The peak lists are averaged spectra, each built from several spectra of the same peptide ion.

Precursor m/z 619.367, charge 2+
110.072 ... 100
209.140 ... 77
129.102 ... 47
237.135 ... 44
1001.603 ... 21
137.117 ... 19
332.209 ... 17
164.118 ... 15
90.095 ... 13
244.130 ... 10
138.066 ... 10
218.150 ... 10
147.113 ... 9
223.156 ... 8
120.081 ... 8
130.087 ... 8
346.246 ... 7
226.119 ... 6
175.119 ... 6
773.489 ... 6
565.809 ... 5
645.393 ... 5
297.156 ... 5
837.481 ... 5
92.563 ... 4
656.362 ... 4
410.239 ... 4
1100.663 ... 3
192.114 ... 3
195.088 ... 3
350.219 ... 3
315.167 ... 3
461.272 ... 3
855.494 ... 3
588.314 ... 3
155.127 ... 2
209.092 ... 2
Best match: HVIDKAIDKAK (secure)
Modified residues: none; Share of listed intensity explained: 74%; Cleavages seen: 9 of 10; Source protein: Probable transcriptional regulatory protein YeeN (yeeN, P0A8A2); Position in protein: 62-72
Marked peaks:
H immonium: 110.072
y1-H2O: 129.102
y1-NH3: 130.087
y1: 147.113
a2: 209.140
y2: 218.150
b2: 237.135
internal DK: 244.130
internal DKA: 315.167
b3-H2O: 332.209
y3: 346.246
b3: 350.219
y4: 461.272
y6: 645.393
y7: 773.489
y9: 1001.603
y10: 1100.663

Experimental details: Organism(s): Escherichia coli. Tandem mass spectra were obtained by HCD.